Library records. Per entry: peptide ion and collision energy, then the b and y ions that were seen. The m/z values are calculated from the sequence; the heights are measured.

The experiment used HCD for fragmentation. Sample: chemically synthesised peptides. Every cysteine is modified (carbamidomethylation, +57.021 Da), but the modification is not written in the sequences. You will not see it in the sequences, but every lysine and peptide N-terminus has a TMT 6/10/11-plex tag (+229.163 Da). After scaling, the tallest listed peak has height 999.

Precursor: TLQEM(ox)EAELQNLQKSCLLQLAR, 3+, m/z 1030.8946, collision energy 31
175.119: 852 y1
246.156: 235 y2
331.218: 735 b1
359.240: 235 y3
444.302: 646 b2
487.299: 294 y4
572.361: 558 b3
600.383: 206 y5
659.397: 264 y9²⁺
701.403: 529 b4
713.467: 118 y6
723.427: 235 y10²⁺
779.969: 294 y11²⁺
836.990: 411 y12²⁺
848.439: 147 b5
873.497: 206 y7
901.019: 294 y13²⁺
957.561: 999 y14²⁺
960.530: 588 y8
1022.083: 235 y15²⁺
1048.518: 176 b7
1057.601: 558 y16²⁺
1066.077: 294 b14²⁺
1109.593: 118 b15²⁺
1122.123: 264 y17²⁺
1177.561: 411 b8
1189.608: 59 b16²⁺
1195.640: 176 y18²⁺
1246.151: 118 b17²⁺
1260.162: 147 y19²⁺
1290.645: 147 b9
1302.693: 176 b18²⁺
1317.787: 206 y9
1324.191: 176 y20²⁺
1380.733: 176 y21²⁺
1418.703: 118 b10
1445.846: 206 y10
1458.782: 264 b21²⁺
1532.746: 29 b11
1558.930: 59 y11
1672.973: 118 y12
1801.031: 59 y13

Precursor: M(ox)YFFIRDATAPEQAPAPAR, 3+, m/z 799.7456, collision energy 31
175.119: 500 y1
468.749: 250 y9²⁺
511.299: 500 y5
609.813: 250 b7²⁺
710.394: 500 y7
731.374: 500 b10²⁺
844.421: 250 b12²⁺
936.490: 999 y9
943.969: 500 b14²⁺
1007.527: 250 y10
1011.016: 500 y18²⁺
1028.014: 250 b16²⁺
1179.612: 500 y12

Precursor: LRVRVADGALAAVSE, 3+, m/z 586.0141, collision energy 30
148.060: 250 y1
235.092: 819 y2
334.161: 40 y3
520.332: 200 b7²⁺
584.362: 40 b9²⁺
640.904: 90 b10²⁺
676.422: 310 b11²⁺
711.941: 999 b12²⁺
761.475: 519 b13²⁺
804.991: 70 b14²⁺

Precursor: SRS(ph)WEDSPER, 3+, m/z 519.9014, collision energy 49
175.119: 999 y1
237.155: 320 b2²⁺
304.162: 70 y2
317.202: 130 b1
320.654: 20 b3²⁺
401.214: 220 y3
473.303: 130 b2
478.215: 30 b5²⁺
488.246: 709 y4
535.729: 40 b6²⁺
603.273: 170 y5
732.316: 90 y6
918.395: 30 y7

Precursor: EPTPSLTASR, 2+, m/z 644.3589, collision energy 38
175.119: 280 y1
262.151: 40 y2
333.188: 50 y3
359.213: 999 b1
366.206: 50 y7²⁺
434.236: 60 y4
456.266: 60 b2
547.320: 30 y5
557.313: 260 b3
634.352: 30 y6
731.405: 220 y7
741.398: 150 b5
832.452: 30 y8
854.482: 80 b6
929.505: 899 y9
955.530: 60 b7
1026.567: 40 b8
1113.599: 50 b9

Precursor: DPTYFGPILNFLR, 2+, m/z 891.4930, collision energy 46
175.119: 420 y1
288.203: 60 y2
345.197: 999 b1
388.245: 10 y6²⁺
435.271: 70 y3
442.250: 70 b2
543.298: 200 b3
549.314: 60 y4
662.398: 30 y5
706.361: 310 b4
775.482: 20 y6
853.429: 140 b5
872.535: 60 y7
910.451: 400 b6
929.557: 90 y8
1007.504: 10 b7
1076.625: 70 y9
1120.588: 30 b8
1239.688: 30 y10
1340.736: 20 y11
1437.789: 140 y12